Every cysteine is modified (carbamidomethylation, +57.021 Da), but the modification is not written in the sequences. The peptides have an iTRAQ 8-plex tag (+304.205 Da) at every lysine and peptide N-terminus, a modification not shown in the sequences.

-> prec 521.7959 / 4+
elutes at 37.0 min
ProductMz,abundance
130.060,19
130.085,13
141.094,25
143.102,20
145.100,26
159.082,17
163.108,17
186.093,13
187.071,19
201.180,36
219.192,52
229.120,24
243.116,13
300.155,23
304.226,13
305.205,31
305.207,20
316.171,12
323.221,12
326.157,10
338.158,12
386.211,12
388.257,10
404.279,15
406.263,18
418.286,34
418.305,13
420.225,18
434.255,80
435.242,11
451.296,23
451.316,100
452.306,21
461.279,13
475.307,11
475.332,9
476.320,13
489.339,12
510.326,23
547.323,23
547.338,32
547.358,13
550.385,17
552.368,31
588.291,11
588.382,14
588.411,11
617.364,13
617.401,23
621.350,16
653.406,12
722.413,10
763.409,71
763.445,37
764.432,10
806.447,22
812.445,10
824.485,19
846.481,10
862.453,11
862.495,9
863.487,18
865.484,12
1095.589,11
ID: EITDVLDAVGNTTK, 99%
Mods: only the fixed ones | Elemental formula: C76[13C]14H154N22[15N]2O31 | Calculated mass: 2083.1622 Da | Precursor error: -3.7 ppm | Backbone bonds with an ion: 8 of 13 | Source protein: H(+)-exporting diphosphatase (Ahy_B04g068923, A0A444ZB15) | Protein positions: 650-663 | Organism: Arachis hypogaea | Measured neutral mass: 2083.154 Da
Fragment matches:
300.155	int LDA
406.263	a1
434.255	b1
451.316	y1
547.338	b2
552.368	y2
653.406	y3
763.409	b4
824.485	y5
862.495	b5

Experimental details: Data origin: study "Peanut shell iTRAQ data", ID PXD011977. organism=Arachis hypogaea. Experimental condition: run type: fraction series; material: shell; extract: high-pH reversed-phase peptide fraction; itraq channels: mixed treatment conditions. Protease for the digest: trypsin. Instrument: TripleTOF 5600.